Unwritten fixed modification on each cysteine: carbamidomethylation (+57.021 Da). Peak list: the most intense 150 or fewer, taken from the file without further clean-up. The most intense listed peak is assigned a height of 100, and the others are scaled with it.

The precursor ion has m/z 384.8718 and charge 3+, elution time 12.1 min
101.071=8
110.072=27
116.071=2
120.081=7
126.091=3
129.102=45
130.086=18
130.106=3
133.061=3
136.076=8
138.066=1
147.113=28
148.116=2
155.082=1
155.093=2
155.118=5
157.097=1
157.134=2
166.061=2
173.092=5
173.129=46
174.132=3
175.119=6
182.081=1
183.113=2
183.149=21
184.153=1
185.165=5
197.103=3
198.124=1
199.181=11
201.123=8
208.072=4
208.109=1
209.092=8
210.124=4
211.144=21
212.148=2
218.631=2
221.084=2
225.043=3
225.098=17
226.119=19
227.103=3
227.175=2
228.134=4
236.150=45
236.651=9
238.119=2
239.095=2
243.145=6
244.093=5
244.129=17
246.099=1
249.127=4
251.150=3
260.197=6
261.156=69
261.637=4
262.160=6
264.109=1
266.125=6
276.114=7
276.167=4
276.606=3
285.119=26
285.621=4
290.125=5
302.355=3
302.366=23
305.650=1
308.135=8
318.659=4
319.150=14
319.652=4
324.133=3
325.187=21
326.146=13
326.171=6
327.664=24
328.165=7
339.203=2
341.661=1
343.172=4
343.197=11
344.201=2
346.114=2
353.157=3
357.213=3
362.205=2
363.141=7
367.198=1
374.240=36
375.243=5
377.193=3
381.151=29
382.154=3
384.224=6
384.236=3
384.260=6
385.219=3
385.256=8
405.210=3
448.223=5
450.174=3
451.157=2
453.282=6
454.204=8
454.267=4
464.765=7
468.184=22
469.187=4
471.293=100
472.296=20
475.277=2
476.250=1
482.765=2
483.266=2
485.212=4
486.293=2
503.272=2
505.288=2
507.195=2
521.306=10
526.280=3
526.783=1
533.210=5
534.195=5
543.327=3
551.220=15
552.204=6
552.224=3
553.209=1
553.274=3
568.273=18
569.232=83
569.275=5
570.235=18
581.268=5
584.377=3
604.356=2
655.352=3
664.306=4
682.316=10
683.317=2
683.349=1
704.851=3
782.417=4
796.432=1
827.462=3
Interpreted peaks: y1 = 147.11; y2 = 261.16; y3 = 374.24; y4 = 471.29; y4++ = 236.15; y5 = 584.38; y7 = 827.46; y8++ = 482.77; y9++ = 526.28; b3 = 326.15; b4 = 454.20; b5 = 569.23; b5++ = 285.12; b6 = 682.32; b6++ = 341.66; y1-H2O = 129.10; y1-NH3 = 130.09; y2-H2O = 243.15; y2-NH3 = 244.13; y3-NH3 = 357.21; y4-H2O = 453.28; y4-NH3 = 454.27; b3-H2O = 308.14; b5-H2O = 551.22; b5-NH3 = 552.20; b5-H2O++ = 276.11; b5-NH3++ = 276.61; b6-H2O = 664.31; internal LP-CO = 183.15; internal SH-CO = 197.10; internal LP = 211.14; internal SH = 225.10; internal LN = 228.13; internal QD = 244.09; internal HQ = 266.13; internal PLN = 325.19; internal DLP = 326.17; internal SHQ = 353.16; internal HQD = 381.15; internal SHQD = 468.18; immonium Q = 101.07; immonium H = 110.07; y1-H2O 13C = 130.11; y1 13C = 148.12; internal LP-CO 13C = 184.15; internal LP 13C = 212.15; y4++ 13C = 236.65; y2 13C = 262.16; b5++ 13C = 285.62; y3 13C = 375.24; internal HQD 13C = 382.15; internal SHQD 13C = 469.19; y4 13C = 472.30; y9++ 13C = 526.78; b5-H2O 13C = 552.22; b5-NH3 13C = 553.21; b5 13C = 570.24; b6 13C = 683.32
Assignment: TSHQDLPLNK
Reliability: 99%
PTMs: none; Chemical formula: C49H81N15O17; Theoretical neutral mass: 1151.5935 Da; Error: +0.1 ppm; Matched intensity: 65%; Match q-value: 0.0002; Observed mass: 1151.594 Da; Cleavage: one end was not made by the enzyme

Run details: Species: Legionella pneumophila. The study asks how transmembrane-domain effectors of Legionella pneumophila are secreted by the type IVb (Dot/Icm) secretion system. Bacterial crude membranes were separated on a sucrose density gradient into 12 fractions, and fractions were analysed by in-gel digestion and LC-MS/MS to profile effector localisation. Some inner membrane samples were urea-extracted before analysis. The peptides come from proteins digested with trypsin. Measured on Q Exactive (HCD).